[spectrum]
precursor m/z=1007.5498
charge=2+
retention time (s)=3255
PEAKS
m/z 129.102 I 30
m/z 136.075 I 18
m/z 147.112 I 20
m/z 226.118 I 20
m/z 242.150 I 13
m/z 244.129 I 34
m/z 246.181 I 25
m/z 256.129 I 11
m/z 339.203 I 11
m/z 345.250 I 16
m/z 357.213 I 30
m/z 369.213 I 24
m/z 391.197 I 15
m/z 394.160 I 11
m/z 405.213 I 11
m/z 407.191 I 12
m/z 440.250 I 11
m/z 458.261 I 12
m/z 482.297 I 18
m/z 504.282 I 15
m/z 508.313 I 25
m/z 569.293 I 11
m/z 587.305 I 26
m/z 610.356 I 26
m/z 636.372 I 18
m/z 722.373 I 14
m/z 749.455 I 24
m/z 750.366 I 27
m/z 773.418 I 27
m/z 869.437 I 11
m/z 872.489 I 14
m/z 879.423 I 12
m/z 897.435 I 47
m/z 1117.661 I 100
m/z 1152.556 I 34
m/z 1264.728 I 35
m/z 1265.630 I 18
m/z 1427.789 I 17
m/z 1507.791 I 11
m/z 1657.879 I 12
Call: KDITEYFPSAILQYVVK 0.98
Modifications: none; Chemical formula: C96H148N20O27; Error: +1.4 ppm; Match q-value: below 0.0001; From protein: Small ribosomal subunit protein uS9 (rpsI, A0A1P8JMN2); Position in protein: 31-47; Species: Prevotella intermedia; Neutral mass: 2013.085 Da; Residues the ladder does not order: K1-D2, P8-A10
Peak labels: y1 +K = 147.112, y2 +V = 246.181, y3 +V = 345.250, y4 +Y = 508.313, y5 +Q = 636.372, y6 +L = 749.455, y10 = 1117.661, y11 +F = 1264.728, y12 +Y = 1427.789, y14 +TE = 1657.879, b2 +KD = 244.129, b3 +I = 357.213, b4 +T = 458.261, b5 +E = 587.305, b6 +Y = 750.366, b7 +F = 897.435, b10 +PSA = 1152.556, b11 +I = 1265.630, y1-H2O = 129.102, b2-H2O = 226.118, b3-H2O = 339.203, b4-H2O = 440.250, b5-H2O = 569.293, b7-H2O = 879.423, a6 = 722.373, a7 = 869.437, int(LQ) = 242.150, int(PSA) = 256.129, int(PSAI) = 369.213, int(QYV) = 391.197, int(TEY) = 394.160, int(LQY) = 405.213, int(PSAIL) = 482.297, int(LQYV) = 504.282, int(PSAILQ) = 610.356, Y immonium = 136.075

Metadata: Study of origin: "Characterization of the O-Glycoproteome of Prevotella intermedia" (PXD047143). The sample was sourced from Prevotella intermedia ATCC 25611 = DSM 20706. Conditions of this sample: strain: ATCC 25611. Digest: trypsin. The instrument was Orbitrap Fusion Lumos.